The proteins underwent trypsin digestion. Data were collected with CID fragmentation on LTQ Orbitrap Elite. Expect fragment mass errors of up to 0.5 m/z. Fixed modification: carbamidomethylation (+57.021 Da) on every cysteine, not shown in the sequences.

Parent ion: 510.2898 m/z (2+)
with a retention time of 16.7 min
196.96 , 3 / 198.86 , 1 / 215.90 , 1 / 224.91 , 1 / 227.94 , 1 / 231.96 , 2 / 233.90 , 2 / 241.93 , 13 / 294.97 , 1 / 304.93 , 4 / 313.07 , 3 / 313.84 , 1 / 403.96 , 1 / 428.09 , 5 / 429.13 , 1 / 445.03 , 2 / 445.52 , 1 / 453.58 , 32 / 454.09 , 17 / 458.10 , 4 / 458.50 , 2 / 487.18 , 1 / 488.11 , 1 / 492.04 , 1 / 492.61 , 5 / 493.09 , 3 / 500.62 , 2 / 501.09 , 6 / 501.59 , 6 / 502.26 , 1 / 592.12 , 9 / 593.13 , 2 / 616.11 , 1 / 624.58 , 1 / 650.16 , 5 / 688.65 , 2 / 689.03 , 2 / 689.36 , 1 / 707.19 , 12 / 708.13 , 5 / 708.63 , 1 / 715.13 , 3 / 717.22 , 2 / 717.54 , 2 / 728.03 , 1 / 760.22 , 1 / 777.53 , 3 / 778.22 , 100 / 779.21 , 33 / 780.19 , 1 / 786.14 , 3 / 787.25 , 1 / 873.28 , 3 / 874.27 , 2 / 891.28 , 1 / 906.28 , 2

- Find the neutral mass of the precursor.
  Using (m/z − 1.00728) × 2, the mass is 1018.565 Da.

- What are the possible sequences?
  LKADSTVASK
P(correct): 99%
Other contenders: none found

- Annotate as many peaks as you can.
  * 778.22 = y8
* 779.21 = y8 13C
* 453.58 = y9 2+
* 241.93 = b2
* 707.19 = y7
* 592.12 = y6
* 501.09 = p-H2O 2+
* 428.09 = b4
* 708.13 = y7 13C
* 304.93 = y3
* 313.07 = b3
* 786.14 = b8
* 715.13 = b7
* 873.28 = b9
* 233.90 = y2
* 593.13 = y6 13C
* 874.27 = b9 13C
* 787.25 = b8 13C
* 429.13 = b4 13C

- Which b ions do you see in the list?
  b2, b3, b4, b7, b8 and b9.

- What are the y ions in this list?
  y2, y3, y6, y7, y8 and y9.

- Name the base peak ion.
  m/z 778.22 is due to y8, that is, the last 8 residues (ADSTVASK), charge 1+.